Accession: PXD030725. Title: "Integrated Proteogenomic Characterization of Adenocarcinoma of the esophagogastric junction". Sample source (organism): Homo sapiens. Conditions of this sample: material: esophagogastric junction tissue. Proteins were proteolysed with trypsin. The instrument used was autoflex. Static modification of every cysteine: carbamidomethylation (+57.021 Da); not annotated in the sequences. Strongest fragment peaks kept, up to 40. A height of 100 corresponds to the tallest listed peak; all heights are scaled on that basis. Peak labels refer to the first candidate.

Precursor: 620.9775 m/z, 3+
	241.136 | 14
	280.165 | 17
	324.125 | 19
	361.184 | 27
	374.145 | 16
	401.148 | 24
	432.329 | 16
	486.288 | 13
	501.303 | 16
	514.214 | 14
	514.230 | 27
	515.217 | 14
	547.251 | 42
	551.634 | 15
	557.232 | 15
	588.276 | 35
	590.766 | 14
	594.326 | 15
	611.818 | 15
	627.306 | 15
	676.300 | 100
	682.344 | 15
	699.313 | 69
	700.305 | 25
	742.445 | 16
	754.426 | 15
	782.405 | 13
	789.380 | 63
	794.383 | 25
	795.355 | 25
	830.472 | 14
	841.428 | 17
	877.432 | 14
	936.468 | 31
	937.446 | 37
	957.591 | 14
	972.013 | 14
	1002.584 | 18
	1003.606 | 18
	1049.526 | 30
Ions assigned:
y3 +DAR	361.18
y5 +EW	676.30
y6 +L	789.38
y7 +F	936.47
y8 +L	1049.53
b4	401.15
b5 +L	514.23
b7 +GQ	699.31
b8-18	794.38
b8-17	795.36
Peptide matches:
1. PMGDLGQLLFLEWDAR - 99%
Mass error: -7.2 ppm; Share of listed intensity explained: 44%; Backbone bonds with an ion: 8 of 15; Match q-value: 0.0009; From protein: NADH dehydrogenase [ubiquinone] 1 alpha subcomplex subunit 9, mitochondrial (NDUFA9, Q16795); Location: 96-111; Organism: Homo sapiens; Observed mass: 1859.911 Da